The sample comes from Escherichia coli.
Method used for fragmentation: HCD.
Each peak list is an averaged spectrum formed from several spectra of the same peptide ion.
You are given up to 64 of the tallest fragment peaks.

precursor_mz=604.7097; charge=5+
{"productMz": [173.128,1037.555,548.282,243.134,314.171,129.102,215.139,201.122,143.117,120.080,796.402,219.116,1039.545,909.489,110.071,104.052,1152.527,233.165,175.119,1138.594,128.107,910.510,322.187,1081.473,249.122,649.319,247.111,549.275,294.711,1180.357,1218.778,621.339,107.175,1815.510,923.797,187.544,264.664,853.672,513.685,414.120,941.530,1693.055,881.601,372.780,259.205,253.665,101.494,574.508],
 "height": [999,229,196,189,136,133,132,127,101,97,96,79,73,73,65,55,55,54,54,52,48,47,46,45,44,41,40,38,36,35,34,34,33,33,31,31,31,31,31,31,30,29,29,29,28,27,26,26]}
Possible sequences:
* SIGLIHQDNSTDAMEEIKKIFTPEFR, probability 90%
Elemental formula: C133H211N35O43S | Calculated mass: 3018.5121 Da | Intensity explained: 62% | Protein match: ATP-dependent Clp protease ATP-binding subunit ClpA (clpA, P0ABH9) | Species: Escherichia coli | Order taken from the database: S1-I2, G3-K18, P23-E24
Ion assignments: a2+ (173.13) | y8+ (1037.56) | y4+ (548.28) | int. EI (243.13) | int. EI-CO (215.14) | b2+ (201.12) | Imm-F (120.08) | y6+ (796.40) | y7+ (909.49) | Imm-H (110.07) | Imm-M (104.05) | y1+ (175.12) | y2+ (322.19) | int. FT (249.12) | y5+ (649.32)